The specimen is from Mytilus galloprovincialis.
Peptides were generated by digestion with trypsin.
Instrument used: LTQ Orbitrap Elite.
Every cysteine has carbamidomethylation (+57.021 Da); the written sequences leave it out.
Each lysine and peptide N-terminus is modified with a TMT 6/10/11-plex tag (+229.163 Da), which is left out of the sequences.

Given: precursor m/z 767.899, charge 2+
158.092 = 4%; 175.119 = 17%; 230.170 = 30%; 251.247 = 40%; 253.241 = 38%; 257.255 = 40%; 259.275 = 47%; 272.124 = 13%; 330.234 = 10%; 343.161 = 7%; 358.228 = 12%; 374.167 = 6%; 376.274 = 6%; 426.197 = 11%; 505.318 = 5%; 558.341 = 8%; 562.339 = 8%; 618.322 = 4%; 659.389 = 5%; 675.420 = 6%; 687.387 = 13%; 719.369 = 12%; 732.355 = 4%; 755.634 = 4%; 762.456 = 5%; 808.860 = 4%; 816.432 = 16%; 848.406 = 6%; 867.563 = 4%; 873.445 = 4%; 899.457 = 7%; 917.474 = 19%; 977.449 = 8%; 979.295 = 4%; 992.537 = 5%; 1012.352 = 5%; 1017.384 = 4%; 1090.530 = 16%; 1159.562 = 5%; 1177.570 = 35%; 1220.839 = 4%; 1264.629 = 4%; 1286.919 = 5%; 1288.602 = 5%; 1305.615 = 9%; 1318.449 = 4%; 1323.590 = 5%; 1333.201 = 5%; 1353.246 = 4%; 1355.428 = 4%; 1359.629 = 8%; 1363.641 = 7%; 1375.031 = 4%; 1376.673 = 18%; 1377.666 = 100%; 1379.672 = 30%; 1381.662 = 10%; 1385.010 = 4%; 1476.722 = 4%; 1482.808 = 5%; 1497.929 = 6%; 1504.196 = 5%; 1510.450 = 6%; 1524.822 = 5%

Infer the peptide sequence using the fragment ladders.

Converting the precursor at m/z 767.899 (2+) to neutral mass gives 1533.783 Da.

y series, C-terminal end first, starting from the mass of water plus a proton (19.018):
y1 175.119: +156.101 = R
y ion 618.322: +443.203 = a gap, left open
y ion 719.369: +101.047 = T
y ion 848.406: +129.037 = E
y ion 977.449: +129.043 = E
y ion 1090.530: +113.081 = L/I
y ion 1177.570: +87.040 = S
Remaining mass between the last y ion and MH+: 357.22 = Q with the terminal +229.16

b ladder, starting at 1.007 for a proton, read from the N-terminus:
b1 358.228: +357.221 = Q with the terminal +229.16
b3 558.341: +200.113 = a gap that fits L/I + S, or T + V (order open)
b4 687.387: +129.046 = E
b5 816.432: +129.045 = E
b6 917.474: +101.042 = T

So far the sequence reads QSLEET[gap 443.203]R, with masses in place of the unread parts. Leu and Ile weigh the same, so both are written L.

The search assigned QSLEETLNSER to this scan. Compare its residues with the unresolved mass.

LNSE weighs 443.202, for the gap of 443.203.
Its calculated mass is 1533.784 Da, and the precursor gives 1533.783.

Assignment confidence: 99%
Marked peaks: y1 = 175.119, y5 = 618.322, y6 = 719.369, y7 = 848.406, y8 = 977.449, y9 = 1090.530, y10 = 1177.570, b1 = 358.228, b3 = 558.341, b4 = 687.387, b5 = 816.432, b6 = 917.474, y1-NH3 = 158.092, y3-NH3 = 374.167, y10-H2O = 1159.562, b6-H2O = 899.457, a1 = 330.234, a4 = 659.389, whole tag = 230.170